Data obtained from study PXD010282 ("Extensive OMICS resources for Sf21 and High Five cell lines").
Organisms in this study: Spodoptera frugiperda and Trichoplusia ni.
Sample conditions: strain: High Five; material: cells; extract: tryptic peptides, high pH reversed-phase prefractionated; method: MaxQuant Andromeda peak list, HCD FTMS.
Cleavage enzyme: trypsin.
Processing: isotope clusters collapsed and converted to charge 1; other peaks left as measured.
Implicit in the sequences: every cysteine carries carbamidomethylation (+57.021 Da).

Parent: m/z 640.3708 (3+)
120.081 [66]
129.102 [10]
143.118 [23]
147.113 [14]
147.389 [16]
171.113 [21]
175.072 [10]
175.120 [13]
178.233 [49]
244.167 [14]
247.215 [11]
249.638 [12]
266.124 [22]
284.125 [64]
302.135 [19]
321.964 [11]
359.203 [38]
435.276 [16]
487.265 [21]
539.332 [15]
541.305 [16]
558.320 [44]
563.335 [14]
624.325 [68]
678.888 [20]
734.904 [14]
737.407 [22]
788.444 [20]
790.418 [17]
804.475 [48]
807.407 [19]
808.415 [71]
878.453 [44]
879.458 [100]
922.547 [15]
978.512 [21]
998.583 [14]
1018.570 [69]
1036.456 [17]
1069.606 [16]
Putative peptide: ALLHQLAGPPALLHQPSR 99%
Modifications: none | Monoisotopic mass: 1918.0901 Da | Mass error: +0.2 ppm | Bond coverage: 12 of 17 | Peptide ends: one end was not made by the enzyme | Order not shown by the fragments: A1-L3, L6-G8, P16-S17
Peak assignments:
120.081 [66] <n/a>
129.102 [10] <n/a>
143.118 [23] <n/a>
147.113 [14] <n/a>
147.389 [16] <n/a>
171.113 [21] <n/a>
175.072 [10] <n/a>
175.120 [13] <y1>
178.233 [49] <n/a>
244.167 [14] <n/a>
247.215 [11] <n/a>
249.638 [12] <n/a>
266.124 [22] <n/a>
284.125 [64] <n/a>
302.135 [19] <n/a>
321.964 [11] <n/a>
359.203 [38] <y3>
435.276 [16] <b4>
487.265 [21] <y4>
539.332 [15] <n/a>
541.305 [16] <y15^3>
558.320 [44] <y10^2>
563.335 [14] <b5>
624.325 [68] <y5>
678.888 [20] <y13^2>
734.904 [14] <n/a>
737.407 [22] <y6>
788.444 [20] <n/a>
790.418 [17] <n/a>
804.475 [48] <b8>
807.407 [19] <n/a>
808.415 [71] <n/a>
878.453 [44] <n/a>
879.458 [100] <n/a>
922.547 [15] <n/a>
978.512 [21] <n/a>
998.583 [14] <b10>
1018.570 [69] <y9>
1036.456 [17] <n/a>
1069.606 [16] <b11>